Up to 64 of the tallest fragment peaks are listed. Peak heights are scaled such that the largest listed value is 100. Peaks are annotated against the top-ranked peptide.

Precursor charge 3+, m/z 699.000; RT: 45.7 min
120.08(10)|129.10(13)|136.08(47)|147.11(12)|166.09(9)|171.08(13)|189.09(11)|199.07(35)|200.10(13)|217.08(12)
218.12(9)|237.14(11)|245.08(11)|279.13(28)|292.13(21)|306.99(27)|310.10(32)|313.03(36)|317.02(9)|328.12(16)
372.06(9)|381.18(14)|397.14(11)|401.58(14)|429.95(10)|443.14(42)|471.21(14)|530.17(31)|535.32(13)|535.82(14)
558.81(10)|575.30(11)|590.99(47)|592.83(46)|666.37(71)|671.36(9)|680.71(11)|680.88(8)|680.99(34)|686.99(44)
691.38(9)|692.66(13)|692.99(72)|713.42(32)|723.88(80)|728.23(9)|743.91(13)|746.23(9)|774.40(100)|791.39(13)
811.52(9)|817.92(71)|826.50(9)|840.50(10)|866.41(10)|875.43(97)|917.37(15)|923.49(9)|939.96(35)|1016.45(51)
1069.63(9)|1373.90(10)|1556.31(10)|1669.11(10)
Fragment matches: y1 at 147.11; y6 at 713.42; y7 at 826.50; y9 at 1069.63; y9++ at 535.32; y10++ at 592.83; y11++ at 666.37; y12++ at 723.88; y13++ at 774.40; y14++ at 817.92; y15++ at 875.43; y16++ at 939.96; b2 at 217.08; y1-H2O at 129.10; b2-H2O at 199.07; b3-H2O at 328.12; b4-H2O at 443.14; b5-H2O at 530.17; a2 at 189.09; prec-H2O+++ at 692.99; internal ED at 245.08; imm. F at 120.08; y9++ iso1 at 535.82
Peptide call: ESEDSTDFN[Deamidated]DKILNEPLK
Posterior probability: 0.90
Mods: deamidation on N9 | Chemical formula: C89H139N21O37 | Cleavages seen: 11 of 17 | Protein: Small ribosomal subunit protein uS2m (MRPS2, Q9Y399) | Organism: Homo sapiens

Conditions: Sample organism: Homo sapiens. Cleavage enzyme: trypsin. Fragmentation: HCD.